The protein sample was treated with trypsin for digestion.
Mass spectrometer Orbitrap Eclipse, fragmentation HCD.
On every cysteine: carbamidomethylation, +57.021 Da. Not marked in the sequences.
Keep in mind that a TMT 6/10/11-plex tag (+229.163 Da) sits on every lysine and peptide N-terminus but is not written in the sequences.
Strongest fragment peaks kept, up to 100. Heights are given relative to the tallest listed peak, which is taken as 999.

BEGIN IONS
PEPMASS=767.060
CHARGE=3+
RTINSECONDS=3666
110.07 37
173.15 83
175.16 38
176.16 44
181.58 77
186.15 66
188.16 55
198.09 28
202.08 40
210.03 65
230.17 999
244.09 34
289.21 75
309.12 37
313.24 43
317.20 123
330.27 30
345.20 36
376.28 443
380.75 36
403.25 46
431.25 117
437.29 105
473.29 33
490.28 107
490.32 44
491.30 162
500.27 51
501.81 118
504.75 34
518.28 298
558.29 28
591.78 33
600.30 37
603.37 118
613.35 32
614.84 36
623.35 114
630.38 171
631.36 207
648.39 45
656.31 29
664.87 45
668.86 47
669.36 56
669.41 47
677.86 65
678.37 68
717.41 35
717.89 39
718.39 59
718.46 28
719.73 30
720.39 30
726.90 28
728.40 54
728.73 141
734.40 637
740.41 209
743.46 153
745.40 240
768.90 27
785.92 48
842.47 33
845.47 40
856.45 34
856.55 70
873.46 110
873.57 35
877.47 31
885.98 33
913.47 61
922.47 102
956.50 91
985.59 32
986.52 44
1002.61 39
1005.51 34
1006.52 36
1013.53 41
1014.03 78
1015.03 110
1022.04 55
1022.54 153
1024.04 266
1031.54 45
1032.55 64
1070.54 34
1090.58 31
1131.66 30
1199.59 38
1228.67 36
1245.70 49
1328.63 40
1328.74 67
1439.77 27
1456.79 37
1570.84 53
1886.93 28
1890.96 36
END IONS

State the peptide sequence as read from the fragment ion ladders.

The neutral mass is 2298.158 Da for the 3+ precursor at m/z 767.060.

y series, C-terminal end first, starting from the mass of water plus a proton (19.018):
y1 376.28: +357.26 = K(+229.16)
y2 491.30: +115.02 = D
y ion 873.57: +382.27 = a gap (residues unknown)
y ion 1002.61: +129.04 = E
y ion 1131.66: +129.05 = E
y ion 1245.70: +114.04 = N
Subtracting the last y ion from MH+: 1053.47 = a gap (residues unknown)

b series, reading in from the N-terminus, initial value a proton (1.007):
b1 317.20: +316.19 = S with the terminal +229.16
b2 431.25: +114.05 = N
b3 518.28: +87.03 = S
b4 631.36: +113.08 = L/I
b5 745.40: +114.04 = N
b6 873.46: +128.06 = Q

The complement of y 1245.70 lies 181.01 from b 873.46: T(+79.97)

These steps get as far as SNSLNQT[Phospho]NEE[382.27 Da]DK, leaving the gaps open. Leu and Ile weigh the same, so both are written L.

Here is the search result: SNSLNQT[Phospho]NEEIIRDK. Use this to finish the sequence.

Gap 382.27 -> IIR (382.269)
The peptide's calculated mass is 2298.162 Da.

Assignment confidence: almost certain
Peak identities: y1 376.28, y2 491.30, y4++ 380.75, y5 873.57, y5++ 437.29, y6 1002.61, y6++ 501.81, y7 1131.66, y8 1245.70, y8++ 623.35, b1 317.20, b2 431.25, b3 518.28, b4 631.36, b5 745.40, b6 873.46, y2-H2O 473.29, y3-NH3 630.38, y4-NH3 743.46, y5-NH3 856.55, y6-NH3 985.59, y8-NH3 1228.67, y8-NH3++ 614.84, y9-H3PO4 1328.74, y9-H3PO4++ 664.87, y10-H3PO4 1456.79, y11-H3PO4 1570.84, y11-H3PO4++ 785.92, y12-H3PO4++ 842.47, y13-H3PO4++ 885.98, b3-H2O 500.27, b4-H2O 613.35, b7-H3PO4 956.50, b8-H3PO4 1070.54, b9-H3PO4 1199.59, b10-H3PO4 1328.63, b14-H3PO4++ 913.47, a1 289.21, a2 403.25, a3 490.28, a4 603.37, a5 717.41, a6 845.47, precursor-H3PO4+++ 734.40, int. NS 202.08, int. NE 244.09, whole tag 230.17